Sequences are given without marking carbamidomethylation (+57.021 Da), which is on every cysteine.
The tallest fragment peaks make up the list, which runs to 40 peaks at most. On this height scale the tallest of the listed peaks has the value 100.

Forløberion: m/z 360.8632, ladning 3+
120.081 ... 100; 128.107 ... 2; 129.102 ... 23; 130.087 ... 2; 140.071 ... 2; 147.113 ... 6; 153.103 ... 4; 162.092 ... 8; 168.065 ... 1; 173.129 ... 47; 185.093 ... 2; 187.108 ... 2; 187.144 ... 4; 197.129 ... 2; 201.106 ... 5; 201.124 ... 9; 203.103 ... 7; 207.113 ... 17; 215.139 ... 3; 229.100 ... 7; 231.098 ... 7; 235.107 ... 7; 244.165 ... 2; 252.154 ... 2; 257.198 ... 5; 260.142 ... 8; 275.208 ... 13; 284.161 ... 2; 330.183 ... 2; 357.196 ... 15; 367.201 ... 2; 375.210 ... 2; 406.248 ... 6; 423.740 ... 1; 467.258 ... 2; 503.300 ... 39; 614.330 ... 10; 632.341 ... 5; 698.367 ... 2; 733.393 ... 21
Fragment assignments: 147.113 (y1), 275.208 (y2), 406.248 (y3), 503.300 (y4), 252.154 (y4++), 632.341 (y5), 733.393 (y6), 367.201 (y6++), 423.740 (y7++), 467.258 (y8++), 235.107 (b2), 129.102 (y1-H2O), 130.087 (y1-NH3), 257.198 (y2-H2O), 614.330 (y5-H2O), 330.183 (b3-H2O), 207.113 (a2), 173.129 (int. SL-CO), 187.144 (int. LT-CO), 197.129 (int. LT-H2O), 201.106 (int. PM-CO), 201.124 (int. SL), 203.103 (int. TE-CO), 215.139 (int. LT), 229.100 (int. PM), 231.098 (int. TE), 260.142 (int. MK), 357.196 (int. PMK), 120.081 (F immonium)
Peptide call: FSLTEPMKK
Estimated confidence: 0.99
Mods: none
Monoisotopic mass: 1079.5685 Da
Precursor mass error: -0.7 ppm
Matched intensity: 93%
From protein: BRISC and BRCA1-A complex member 1 (BABAM1, Q9NWV8)
Taxon: Homo sapiens
Measured neutral mass: 1079.568 Da
Stretches of unproven order: none

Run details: Sample from Homo sapiens. Ions fragmented via HCD.